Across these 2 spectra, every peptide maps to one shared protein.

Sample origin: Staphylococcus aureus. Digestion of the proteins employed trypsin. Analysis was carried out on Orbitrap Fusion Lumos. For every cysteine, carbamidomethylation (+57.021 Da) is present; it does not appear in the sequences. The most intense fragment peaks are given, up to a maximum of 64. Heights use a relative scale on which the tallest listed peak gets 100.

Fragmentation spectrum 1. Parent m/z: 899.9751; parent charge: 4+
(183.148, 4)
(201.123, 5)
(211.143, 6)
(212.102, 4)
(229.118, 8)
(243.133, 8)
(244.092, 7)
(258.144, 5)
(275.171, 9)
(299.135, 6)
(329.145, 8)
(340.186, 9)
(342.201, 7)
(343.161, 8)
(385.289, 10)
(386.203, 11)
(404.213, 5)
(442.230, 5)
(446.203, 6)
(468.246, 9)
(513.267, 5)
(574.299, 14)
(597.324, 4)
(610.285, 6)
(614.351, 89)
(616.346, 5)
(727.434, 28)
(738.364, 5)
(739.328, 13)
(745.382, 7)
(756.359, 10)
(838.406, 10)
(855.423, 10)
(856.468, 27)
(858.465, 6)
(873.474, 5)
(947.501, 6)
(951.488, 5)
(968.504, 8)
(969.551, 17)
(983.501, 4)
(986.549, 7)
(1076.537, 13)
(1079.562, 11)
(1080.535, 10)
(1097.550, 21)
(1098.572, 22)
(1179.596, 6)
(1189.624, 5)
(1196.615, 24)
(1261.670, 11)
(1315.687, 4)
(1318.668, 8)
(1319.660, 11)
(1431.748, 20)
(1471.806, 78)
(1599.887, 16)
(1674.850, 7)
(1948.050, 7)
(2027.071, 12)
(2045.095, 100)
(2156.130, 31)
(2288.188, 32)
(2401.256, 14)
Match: GGVDLANEVLEVIDQPNSFKPLYELELPLEQK (confident, 99%)
Fragment assignments: [(2045.10, "y17"), (614.35, "y5"), (1471.81, "y12"), (2288.19, "y19"), (2156.13, "y18-17"), (727.43, "y6"), (856.47, "y7"), (1196.62, "b12"), (1097.55, "b11"), (969.55, "y8"), (1599.89, "y13"), (574.30, "int. PNSFK"), (2401.26, "y20"), (739.33, "b8-17"), (2027.07, "y17-18"), (386.20, "y3-18"), (1261.67, "y10"), (756.36, "b8"), (1080.54, "b11-17"), (855.42, "b9"), (838.41, "b9-17"), (468.25, "int. PLEQ"), (340.19, "int. ELP"), (275.17, "y2"), (229.12, "int. DL"), (968.50, "b10"), (243.13, "int. LE"), (329.15, "b4"), (343.16, "int. NEV"), (244.09, "int. NE"), (342.20, "int. EVL"), (1948.05, "y16"), (211.14, "int. PL"), (1179.60, "b12-17"), (299.14, "int. PNS"), (610.29, "b7-17"), (446.20, "int. PNSF"), (404.21, "y3"), (442.23, "b5"), (951.49, "b10-17"), (513.27, "b6"), (258.14, "y2-17"), (201.12, "int. DL-28"), (183.15, "int. PL-28"), (212.10, "int. PN"), (597.32, "y5-17")]

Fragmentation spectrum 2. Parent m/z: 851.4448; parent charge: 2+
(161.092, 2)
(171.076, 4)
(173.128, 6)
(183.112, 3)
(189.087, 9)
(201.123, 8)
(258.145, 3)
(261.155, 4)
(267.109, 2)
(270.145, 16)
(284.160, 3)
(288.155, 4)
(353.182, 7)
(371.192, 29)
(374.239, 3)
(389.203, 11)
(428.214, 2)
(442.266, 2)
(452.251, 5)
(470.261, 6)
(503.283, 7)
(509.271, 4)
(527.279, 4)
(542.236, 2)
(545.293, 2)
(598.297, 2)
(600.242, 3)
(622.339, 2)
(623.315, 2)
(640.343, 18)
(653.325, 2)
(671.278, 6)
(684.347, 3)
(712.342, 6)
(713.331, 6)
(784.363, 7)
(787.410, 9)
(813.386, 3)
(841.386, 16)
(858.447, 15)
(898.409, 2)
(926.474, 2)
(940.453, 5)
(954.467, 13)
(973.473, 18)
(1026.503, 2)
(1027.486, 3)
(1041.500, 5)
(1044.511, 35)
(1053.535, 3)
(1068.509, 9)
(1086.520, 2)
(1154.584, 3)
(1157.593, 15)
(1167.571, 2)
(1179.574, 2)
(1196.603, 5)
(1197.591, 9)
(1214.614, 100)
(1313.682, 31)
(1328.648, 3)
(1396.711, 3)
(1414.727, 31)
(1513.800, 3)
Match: STVTVGLADAFHELNK (confident, 99%)
Fragment assignments: [(1214.61, "y11"), (1044.51, "y9"), (1313.68, "y12"), (1414.73, "y13"), (371.19, "b4-18"), (973.47, "y8"), (640.34, "y5"), (270.15, "b3-18"), (858.45, "y7"), (1157.59, "y10"), (389.20, "b4"), (787.41, "y6"), (1197.59, "y11-17"), (189.09, "b2"), (201.12, "int. TV"), (503.28, "y4"), (470.26, "b5-18"), (173.13, "int. TV-28"), (1196.60, "y11-18"), (288.16, "b3"), (527.28, "b6-18"), (261.16, "y2"), (171.08, "b2-18"), (1513.80, "y14"), (183.11, "int. TV-18"), (1027.49, "y9-17"), (258.15, "int. TVG"), (1328.65, "b13"), (1396.71, "y13-18"), (374.24, "y3"), (623.32, "y5-17"), (267.11, "int. HE"), (161.09, "a2"), (545.29, "b6"), (1026.50, "y9-18")]

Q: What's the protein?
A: Formate--tetrahydrofolate ligase (fhs, Q99TD2).

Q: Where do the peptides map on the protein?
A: STVTVGLADAFHELNK (72-87), GGVDLANEVLEVIDQPNSFKPLYELELPLEQK (415-446).

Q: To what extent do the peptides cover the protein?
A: The covered part amounts to 48 of 555 residues (9%).